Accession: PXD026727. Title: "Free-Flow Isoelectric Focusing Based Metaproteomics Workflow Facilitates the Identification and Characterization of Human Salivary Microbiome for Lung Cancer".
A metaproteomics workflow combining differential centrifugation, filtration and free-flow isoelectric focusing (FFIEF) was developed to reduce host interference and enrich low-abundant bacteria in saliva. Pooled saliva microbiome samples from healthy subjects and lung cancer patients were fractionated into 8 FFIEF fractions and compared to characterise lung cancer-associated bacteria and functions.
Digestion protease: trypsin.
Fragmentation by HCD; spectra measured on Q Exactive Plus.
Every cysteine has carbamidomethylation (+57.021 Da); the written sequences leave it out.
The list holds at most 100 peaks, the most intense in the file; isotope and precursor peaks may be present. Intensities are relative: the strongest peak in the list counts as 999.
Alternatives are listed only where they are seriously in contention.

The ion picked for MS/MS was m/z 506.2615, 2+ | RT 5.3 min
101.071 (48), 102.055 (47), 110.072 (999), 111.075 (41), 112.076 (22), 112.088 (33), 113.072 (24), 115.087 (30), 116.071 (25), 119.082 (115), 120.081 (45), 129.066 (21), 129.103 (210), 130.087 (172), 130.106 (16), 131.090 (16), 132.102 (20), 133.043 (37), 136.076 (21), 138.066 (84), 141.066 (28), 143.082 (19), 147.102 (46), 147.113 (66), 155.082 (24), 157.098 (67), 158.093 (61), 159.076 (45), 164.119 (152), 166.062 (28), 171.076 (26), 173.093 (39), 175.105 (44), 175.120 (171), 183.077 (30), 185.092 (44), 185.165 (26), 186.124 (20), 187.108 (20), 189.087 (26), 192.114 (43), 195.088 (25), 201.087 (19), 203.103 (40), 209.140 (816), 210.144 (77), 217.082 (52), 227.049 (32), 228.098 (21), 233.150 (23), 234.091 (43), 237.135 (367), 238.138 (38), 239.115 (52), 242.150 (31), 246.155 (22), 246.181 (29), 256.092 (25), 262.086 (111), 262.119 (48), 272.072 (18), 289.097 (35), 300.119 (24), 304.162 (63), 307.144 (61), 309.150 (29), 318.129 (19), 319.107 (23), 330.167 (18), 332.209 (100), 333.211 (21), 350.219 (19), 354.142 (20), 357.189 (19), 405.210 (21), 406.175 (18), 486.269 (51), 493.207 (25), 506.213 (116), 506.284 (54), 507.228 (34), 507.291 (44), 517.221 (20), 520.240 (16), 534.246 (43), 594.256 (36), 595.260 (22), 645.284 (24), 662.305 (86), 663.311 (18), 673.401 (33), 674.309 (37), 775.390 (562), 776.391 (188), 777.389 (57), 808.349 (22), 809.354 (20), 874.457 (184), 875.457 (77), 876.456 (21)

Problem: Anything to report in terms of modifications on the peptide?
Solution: The answer is no.

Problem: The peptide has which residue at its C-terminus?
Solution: Arginine, symbol R.

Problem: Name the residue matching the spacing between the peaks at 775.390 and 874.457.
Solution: The peaks are 99.067 apart, matching valine (V) with residue mass 99.068.

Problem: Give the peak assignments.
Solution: y(1) (175.120) | y(2) (246.155) | y(4) (534.246) | y(5) (662.305) | y(6) (775.390) | y(7) (874.457) | b(2) (237.135) | b(3) (350.219) | y(1)-NH3 (158.093) | y(3)-NH3 (357.189) | y(4)-NH3 (517.221) | y(5)-NH3 (645.284) | b(3)-H2O (332.209) | a(2) (209.140) | LQ internal (242.150) | QC internal (289.097) | imm Q (101.071) | imm H (110.072) | imm R-NH3 (112.088) | imm C(cam) (133.043) | imm H isotope (111.075) | a(2) isotope (210.144) | b(2) isotope (238.138) | b(3)-H2O isotope (333.211) | y(5) isotope (663.311) | y(6) isotope (776.391) | y(6) 2nd isotope (777.389) | y(7) isotope (875.457) | y(7) 2nd isotope (876.456)

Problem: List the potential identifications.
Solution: HVLQCQAR
P(correct): 99%

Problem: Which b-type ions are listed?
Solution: b2 and b3.

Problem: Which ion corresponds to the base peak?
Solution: The signal at m/z 110.072 is annotated imm H: the immonium ion of histidine.